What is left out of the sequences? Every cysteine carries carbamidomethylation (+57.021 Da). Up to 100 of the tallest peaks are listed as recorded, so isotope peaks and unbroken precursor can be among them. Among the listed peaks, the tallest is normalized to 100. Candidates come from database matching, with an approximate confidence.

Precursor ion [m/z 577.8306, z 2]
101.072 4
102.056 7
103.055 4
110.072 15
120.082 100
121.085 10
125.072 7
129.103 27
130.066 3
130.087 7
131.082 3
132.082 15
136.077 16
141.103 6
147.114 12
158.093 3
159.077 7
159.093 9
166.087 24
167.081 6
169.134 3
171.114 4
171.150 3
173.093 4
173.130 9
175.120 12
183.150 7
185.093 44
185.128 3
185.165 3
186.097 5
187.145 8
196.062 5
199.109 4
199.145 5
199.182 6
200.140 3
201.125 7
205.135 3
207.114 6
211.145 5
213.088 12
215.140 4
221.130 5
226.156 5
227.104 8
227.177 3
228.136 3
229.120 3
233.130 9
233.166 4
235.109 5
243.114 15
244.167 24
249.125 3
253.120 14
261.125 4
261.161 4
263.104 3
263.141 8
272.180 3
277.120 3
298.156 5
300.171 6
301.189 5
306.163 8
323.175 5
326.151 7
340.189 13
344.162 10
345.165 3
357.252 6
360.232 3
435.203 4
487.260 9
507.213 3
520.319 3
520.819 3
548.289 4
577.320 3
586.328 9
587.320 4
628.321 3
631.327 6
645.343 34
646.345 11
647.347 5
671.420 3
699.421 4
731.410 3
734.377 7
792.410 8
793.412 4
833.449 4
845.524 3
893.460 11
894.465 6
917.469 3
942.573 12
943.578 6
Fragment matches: 102.056 = imm E; 120.082 = imm F; 121.085 = imm F isotope; 129.103 = y1-H2O+; 130.087 = y1-NH3+; 147.114 = y1+; 185.093 = a2+; 186.097 = a2+ isotope; 213.088 = b2+; 226.156 = y2-H2O+; 244.167 = y2+; 340.189 = internal PEL; 357.252 = y3+; 360.232 = internal LFV; 487.260 = internal PELF; 520.319 = y9++; 520.819 = y9++ isotope; 586.328 = internal PELFV; 845.524 = y7+; 942.573 = y8+; 943.578 = y8+ isotope
Suggested sequence: DPPELFVLPK
Conf.: near certain, 99%
Monoisotopic mass: 1153.6383 Da
Protein: Uncharacterized protein (CAALFM_C108900WA, A0A1D8PEG9)
Residues: 464-473
Organism: Candida albicans

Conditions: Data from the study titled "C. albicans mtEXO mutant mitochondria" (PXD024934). Derived from Candida albicans. Sample details: material: isolated mitochondria; extract: FASP trypsin digest. Protease used: trypsin. The fragmentation method was HCD, and the measurements were made on LTQ Orbitrap Elite.